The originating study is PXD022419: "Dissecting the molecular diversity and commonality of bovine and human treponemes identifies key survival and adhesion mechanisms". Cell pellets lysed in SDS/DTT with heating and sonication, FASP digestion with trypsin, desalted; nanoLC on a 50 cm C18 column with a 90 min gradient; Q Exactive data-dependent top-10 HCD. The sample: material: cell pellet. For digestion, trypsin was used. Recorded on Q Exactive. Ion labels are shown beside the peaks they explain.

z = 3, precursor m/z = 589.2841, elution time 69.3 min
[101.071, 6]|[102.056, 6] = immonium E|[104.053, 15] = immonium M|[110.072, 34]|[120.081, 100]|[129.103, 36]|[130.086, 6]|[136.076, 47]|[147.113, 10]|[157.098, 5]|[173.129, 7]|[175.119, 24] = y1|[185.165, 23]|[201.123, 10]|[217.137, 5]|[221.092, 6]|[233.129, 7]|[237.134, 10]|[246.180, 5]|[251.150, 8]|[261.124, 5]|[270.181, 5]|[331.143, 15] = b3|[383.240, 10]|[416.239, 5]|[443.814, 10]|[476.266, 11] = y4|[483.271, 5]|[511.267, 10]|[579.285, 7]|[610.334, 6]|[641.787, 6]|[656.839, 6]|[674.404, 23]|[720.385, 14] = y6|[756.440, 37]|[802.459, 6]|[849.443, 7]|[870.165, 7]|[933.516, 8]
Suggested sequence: C[+57.0215]GLITDADAEMLMAVR
Posterior probability: 90%
Alternative assignments: -
Calculated monoisotopic mass: 1764.8209 Da
Precursor neutral mass: 1764.830 Da